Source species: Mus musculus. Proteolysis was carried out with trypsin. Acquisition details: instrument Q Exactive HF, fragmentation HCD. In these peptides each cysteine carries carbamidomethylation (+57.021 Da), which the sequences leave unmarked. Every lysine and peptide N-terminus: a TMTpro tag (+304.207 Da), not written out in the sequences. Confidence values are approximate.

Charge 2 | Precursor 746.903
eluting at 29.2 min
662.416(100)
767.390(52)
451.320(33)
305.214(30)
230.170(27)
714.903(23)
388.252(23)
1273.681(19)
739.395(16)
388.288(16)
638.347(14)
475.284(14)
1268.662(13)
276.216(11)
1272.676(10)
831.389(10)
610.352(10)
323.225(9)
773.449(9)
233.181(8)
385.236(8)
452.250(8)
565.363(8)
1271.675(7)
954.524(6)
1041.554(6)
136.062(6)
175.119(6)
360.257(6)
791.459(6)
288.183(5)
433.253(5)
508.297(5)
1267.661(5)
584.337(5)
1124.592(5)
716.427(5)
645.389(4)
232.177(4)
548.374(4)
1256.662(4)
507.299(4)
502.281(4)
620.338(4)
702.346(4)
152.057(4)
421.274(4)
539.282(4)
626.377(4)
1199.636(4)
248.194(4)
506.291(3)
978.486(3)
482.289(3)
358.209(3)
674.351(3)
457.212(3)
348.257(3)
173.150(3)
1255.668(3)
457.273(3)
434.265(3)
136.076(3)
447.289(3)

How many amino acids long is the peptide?
Residue count: 7.

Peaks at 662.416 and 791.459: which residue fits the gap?
They sit 129.043 apart, and that matches glutamate (E) (residue mass 129.043).

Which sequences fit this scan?
M(ox)SYEPNK (very strong)

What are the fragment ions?
| m/z | ion |
|---|---|
| 662.416 | y3 |
| 767.390 | b4-CH4SO |
| 451.320 | y1 |
| 305.214 | whole tag |
| 714.903 | parent-CH4SO++ |
| 638.347 | b3-CH4SO |
| 475.284 | b2-CH4SO |
| 831.389 | b4 |
| 773.449 | y4-H2O |
| 452.250 | b1 |
| 565.363 | y2 |
| 954.524 | y5 |
| 1041.554 | y6 |
| 791.459 | y4 |
| 645.389 | y3-NH3 |
| 702.346 | b3 |
| 539.282 | b2 |
| 978.486 | b6-CH4SO |
| 674.351 | a3 |
| 136.076 | immonium Y |

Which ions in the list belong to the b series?
b1, b2, b3 and b4.